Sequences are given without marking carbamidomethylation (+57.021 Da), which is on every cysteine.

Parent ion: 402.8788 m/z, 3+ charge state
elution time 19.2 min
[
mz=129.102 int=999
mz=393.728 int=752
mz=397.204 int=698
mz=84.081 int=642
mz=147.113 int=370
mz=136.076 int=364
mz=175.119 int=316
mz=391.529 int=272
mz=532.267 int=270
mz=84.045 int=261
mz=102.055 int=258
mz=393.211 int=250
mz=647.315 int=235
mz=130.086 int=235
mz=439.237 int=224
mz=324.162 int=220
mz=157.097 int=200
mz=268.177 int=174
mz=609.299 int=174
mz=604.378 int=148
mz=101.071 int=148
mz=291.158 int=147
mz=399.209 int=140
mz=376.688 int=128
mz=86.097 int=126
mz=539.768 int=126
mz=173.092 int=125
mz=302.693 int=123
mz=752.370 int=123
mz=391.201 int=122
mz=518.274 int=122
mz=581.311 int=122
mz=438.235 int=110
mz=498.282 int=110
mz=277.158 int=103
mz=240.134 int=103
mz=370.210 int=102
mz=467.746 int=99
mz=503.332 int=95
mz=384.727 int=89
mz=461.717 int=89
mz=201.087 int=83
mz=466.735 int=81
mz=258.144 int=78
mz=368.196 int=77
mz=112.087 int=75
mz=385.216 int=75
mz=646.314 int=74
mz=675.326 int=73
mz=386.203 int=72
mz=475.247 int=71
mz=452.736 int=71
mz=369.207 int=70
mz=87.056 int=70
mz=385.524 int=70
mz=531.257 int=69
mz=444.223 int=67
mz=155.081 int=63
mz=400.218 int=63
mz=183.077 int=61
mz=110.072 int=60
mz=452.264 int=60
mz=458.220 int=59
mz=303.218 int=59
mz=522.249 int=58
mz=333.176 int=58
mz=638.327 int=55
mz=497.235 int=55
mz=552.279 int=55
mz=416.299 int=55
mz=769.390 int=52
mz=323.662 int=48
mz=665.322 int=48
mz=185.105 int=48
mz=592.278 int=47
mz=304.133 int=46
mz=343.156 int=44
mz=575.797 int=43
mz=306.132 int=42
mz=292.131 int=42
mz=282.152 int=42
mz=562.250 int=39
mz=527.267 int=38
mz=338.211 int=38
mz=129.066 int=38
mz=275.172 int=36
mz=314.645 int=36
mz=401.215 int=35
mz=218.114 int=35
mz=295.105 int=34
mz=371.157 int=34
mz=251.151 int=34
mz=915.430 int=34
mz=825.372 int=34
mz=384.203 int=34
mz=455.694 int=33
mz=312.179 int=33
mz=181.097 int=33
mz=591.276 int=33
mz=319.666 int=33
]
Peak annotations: imm(E-H2O) 84.045; imm(K-NH3) 84.081; imm(N) 87.056; imm(Q) 101.071; imm(E) 102.055; imm(R-NH3) 112.087; y1-H2O 129.102; y1-NH3 130.086; imm(Y) 136.076; y1 147.113; y2-NH3 258.144; b2-NH3 268.177; y2 275.172; b5-NH3++ 291.158; b6-NH3++ 319.666; internal-PSEG 371.157; b7-NH3++ 376.688; prec-NH3+++ 397.204; y3 438.235; b4-NH3 452.264; b8-NH3++ 458.220; y8++ 461.717; b8++ 466.735; b9-NH3++ 522.249; y9-NH3++ 531.257; y9++ 539.768; y4 552.279; b5-NH3 581.311; y5-NH3 592.278; y5 609.299; b6-NH3 638.327; b7-NH3 752.370; b7 769.390; y7 825.372; b8-NH3 915.430
Likeliest peptide: KRPSEGNYQK 0.99
Elemental formula: C51H83N17O17; Mass error: -0.6 ppm; From protein: F-box/WD repeat-containing protein 11 (FBXW11, Q9UKB1); Residues: 62-71; Precursor neutral mass: 1205.615 Da; Stretches of unproven order: S4-E5

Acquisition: Sampled organism(s): Homo sapiens. Recorded for this sample: material: glioblastoma cell line cells. The fragments were produced by HCD.